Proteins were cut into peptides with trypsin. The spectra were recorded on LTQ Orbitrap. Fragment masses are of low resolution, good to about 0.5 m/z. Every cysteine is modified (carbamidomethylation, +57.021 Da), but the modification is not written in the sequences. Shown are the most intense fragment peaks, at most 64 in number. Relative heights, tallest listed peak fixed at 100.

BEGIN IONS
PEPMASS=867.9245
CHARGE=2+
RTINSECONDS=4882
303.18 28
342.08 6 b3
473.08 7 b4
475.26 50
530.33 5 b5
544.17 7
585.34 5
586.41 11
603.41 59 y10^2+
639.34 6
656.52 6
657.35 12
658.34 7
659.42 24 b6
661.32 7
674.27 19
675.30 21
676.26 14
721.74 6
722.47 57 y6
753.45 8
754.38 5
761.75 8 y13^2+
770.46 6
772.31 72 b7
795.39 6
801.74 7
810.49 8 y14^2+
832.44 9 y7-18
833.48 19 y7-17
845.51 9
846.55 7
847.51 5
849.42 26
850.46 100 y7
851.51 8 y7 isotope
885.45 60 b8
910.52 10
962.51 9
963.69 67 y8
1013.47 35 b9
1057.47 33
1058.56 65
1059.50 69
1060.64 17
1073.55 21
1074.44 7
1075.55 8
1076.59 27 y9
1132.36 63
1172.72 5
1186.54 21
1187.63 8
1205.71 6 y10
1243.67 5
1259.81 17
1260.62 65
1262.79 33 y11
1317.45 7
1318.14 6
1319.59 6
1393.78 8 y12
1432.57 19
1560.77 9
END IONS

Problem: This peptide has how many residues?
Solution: 15 residues long.

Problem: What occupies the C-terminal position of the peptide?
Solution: R, that is, arginine.

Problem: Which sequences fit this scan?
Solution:
1. DPEMGEIIQLQGDQR(+6)	firm

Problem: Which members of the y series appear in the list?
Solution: y6, y7, y8, y9, y10, y11, y12, y13 and y14.

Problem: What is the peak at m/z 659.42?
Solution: The peak at m/z 659.42 comes from b6, that is, the first 6 residues (DPEMGE), charge 1+.

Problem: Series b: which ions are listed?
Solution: b3, b4, b5, b6, b7, b8 and b9.